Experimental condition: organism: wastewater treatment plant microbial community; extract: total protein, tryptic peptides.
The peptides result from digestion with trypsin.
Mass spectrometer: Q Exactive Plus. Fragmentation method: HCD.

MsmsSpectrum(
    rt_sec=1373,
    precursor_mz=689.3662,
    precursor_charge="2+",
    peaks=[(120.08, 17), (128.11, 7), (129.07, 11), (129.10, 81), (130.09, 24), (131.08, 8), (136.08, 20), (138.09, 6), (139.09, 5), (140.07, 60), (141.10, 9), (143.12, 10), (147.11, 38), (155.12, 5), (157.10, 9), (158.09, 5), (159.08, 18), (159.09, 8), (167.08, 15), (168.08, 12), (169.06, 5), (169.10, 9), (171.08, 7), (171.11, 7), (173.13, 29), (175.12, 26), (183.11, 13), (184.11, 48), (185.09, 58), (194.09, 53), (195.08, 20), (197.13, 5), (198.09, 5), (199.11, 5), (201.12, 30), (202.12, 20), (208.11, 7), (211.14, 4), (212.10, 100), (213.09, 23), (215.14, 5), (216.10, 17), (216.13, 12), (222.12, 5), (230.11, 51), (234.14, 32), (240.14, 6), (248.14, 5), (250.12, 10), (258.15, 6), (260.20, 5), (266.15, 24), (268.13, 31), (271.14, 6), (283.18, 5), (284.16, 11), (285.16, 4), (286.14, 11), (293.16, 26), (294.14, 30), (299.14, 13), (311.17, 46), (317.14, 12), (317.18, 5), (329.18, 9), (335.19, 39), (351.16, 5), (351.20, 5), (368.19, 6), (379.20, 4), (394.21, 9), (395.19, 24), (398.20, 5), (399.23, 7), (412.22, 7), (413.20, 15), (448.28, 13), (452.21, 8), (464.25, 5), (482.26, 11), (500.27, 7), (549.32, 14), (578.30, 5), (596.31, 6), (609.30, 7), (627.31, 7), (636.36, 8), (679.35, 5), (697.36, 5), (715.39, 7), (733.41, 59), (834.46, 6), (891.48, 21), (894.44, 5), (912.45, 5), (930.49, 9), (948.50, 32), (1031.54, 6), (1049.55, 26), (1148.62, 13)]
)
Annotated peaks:
y(1)	147.11
y(2)	234.14
y(3)	335.19
y(4)	448.28
y(5)	549.32
y(6)	636.36
y(7)	733.41
y(8)	834.46
y(9)	891.48
y(10)	948.50
y(11)	1049.55
y(12)	1148.62
b(2)	230.11
b(3)	329.18
y(1)-H2O	129.10
y(1)-NH3	130.09
y(2)-H2O	216.13
y(3)-H2O	317.18
y(7)-H2O	715.39
y(10)-H2O	930.49
y(11)-H2O	1031.54
b(2)-H2O	212.10
b(2)-NH3	213.09
b(3)-H2O	311.17
b(4)-H2O	412.22
b(4)-NH3	413.20
b(7)-H2O	627.31
a(2)	202.12
internal-TGG-H2O	198.09
internal-TGG	216.10
internal-VTG-H2O	240.14
internal-VTG	258.15
internal-TPS-H2O	268.13
internal-TPS	286.14
internal-TGGT	317.14
internal-PSTL	399.23
internal-PSTLT	500.27
Best hit: QTVTGGTPSTLTSK, 99%
Modified residues: none; Elemental formula: C57H100N16O23; Monoisotopic mass: 1376.7147 Da; Share of listed intensity explained: 50%; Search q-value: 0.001; Order not shown by the fragments: Q1-T2